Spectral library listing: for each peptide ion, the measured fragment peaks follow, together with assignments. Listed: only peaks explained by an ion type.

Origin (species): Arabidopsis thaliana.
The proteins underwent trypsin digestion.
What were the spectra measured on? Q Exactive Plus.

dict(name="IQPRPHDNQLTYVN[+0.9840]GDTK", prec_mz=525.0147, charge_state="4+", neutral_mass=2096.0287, peak_list=[(535.235,100.0,"y5"),(543.775,59.0,"b9 2+"),(248.160,47.2,"y2"),(242.150,43.2,"b2"),(641.837,43.2,"b11-H2O 2+"),(634.305,38.9,"y6"),(147.113,24.0,"y1"),(420.208,24.0,"y4"),(797.368,22.6,"y7"),(600.319,16.5,"b10 2+"),(479.746,14.6,"b8 2+"),(225.122,14.0,"b2-NH3"),(958.490,13.7,"b8"),(729.420,12.9,"b6"),(650.847,11.3,"b11 2+"),(898.418,10.3,"y8"),(517.227,9.4,"y5-H2O"),(603.296,8.4,"int. PRPHD"),(518.212,8.3,"y5-NH3"),(230.149,7.7,"y2-H2O"),(717.345,7.7,"int. PRPHDN"),(288.083,6.9,"int. N[+0.9840]GD")])
Est. probability: 0.99